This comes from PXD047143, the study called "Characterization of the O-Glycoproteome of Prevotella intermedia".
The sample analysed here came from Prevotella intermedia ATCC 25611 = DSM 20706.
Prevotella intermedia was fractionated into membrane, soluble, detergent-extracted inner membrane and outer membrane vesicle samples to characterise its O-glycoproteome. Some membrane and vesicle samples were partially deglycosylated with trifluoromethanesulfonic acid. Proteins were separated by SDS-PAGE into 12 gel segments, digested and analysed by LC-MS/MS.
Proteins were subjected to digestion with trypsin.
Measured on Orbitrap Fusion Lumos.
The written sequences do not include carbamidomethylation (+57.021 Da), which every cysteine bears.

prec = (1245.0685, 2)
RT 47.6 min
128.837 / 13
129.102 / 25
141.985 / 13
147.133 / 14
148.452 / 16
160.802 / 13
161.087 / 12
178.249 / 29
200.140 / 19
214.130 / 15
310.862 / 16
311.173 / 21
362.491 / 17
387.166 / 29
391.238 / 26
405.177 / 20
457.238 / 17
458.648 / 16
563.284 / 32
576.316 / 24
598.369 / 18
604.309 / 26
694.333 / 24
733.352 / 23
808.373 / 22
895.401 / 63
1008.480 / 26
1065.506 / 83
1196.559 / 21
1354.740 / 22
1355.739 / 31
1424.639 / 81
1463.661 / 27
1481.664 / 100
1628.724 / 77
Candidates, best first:
1. AKEQFEQFGPMMGLSNMGDMIK - secure
Modified residues: none; Calculated mass: 2488.1259 Da; Mass error: -1.4 ppm; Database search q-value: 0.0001; Precursor neutral mass: 2488.122 Da
Annotation: b13 1481.664, b9 1065.506, b12 1424.639, y15 1628.724, y8 895.401, y5 563.284, int(EQF-H2O) 387.166, b13-H2O 1463.661, y3 391.238, b8 1008.480, b5 604.309, y1-H2O 129.102, y6 694.333, a5 576.316, b6 733.352, y7 808.373, b3-H2O 311.173, y11 1196.559, int(EQF) 405.177, b2 200.140, b4 457.238